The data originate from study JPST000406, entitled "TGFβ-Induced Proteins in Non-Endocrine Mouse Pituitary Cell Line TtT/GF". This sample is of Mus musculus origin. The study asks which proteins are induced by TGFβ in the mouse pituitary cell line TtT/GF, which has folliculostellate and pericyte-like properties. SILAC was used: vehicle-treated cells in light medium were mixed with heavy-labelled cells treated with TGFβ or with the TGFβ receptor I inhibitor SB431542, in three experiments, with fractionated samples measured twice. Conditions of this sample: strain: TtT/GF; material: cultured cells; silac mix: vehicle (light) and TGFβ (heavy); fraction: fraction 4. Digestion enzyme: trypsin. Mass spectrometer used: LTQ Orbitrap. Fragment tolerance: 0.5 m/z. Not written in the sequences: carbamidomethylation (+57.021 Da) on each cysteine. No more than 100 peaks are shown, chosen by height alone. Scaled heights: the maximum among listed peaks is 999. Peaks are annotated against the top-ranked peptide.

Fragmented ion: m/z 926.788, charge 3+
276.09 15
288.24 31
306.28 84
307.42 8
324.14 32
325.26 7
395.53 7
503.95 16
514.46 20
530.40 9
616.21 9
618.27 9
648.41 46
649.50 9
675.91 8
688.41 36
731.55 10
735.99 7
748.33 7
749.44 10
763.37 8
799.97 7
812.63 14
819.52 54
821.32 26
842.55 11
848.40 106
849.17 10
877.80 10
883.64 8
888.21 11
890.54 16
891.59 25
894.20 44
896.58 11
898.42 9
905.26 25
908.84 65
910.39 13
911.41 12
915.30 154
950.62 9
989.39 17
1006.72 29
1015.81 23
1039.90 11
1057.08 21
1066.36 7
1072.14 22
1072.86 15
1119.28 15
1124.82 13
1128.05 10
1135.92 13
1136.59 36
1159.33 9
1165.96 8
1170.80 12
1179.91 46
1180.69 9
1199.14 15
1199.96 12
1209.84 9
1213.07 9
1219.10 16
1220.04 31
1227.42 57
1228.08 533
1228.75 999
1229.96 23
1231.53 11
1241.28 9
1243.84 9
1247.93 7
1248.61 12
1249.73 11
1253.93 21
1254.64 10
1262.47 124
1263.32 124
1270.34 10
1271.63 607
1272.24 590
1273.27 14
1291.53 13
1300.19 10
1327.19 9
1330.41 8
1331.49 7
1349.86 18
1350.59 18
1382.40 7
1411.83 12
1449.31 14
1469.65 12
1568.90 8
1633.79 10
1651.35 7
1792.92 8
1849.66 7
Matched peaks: 514.46 y4, 648.41 y5 +K[+6.0201], 891.59 y7 +QD, 1015.81 y16++, 1072.14 y17++ +L, 1179.91 y20++ +SGA, 1228.08 y21++ +P, 1271.63 y22++ +S, 848.40 y22+++, 324.14 b3 +VHS, 1262.47 y22-H2O++, 306.28 b3-H2O, 821.32 b15-H2O++, 1057.08 b19-H2O++, 649.50 y5 isotope
Top hit: VHSPSGALEECYVTEIDQDK[+6.0201]YAVR[+6.0201] (near certain)
Modified residues: a heavy SILAC label on K20 and a heavy SILAC label on R24
Formula: C107[13C]12H184N32O42S
Calculated monoisotopic mass: 2777.3369 Da
Intensity explained: 36%
Bonds covered: 8 of 23
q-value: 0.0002
Neutral mass: 2777.342 Da
Order taken from the database: V1-H2, S5-A7, E9-D17, Q18-D19, Y21-R24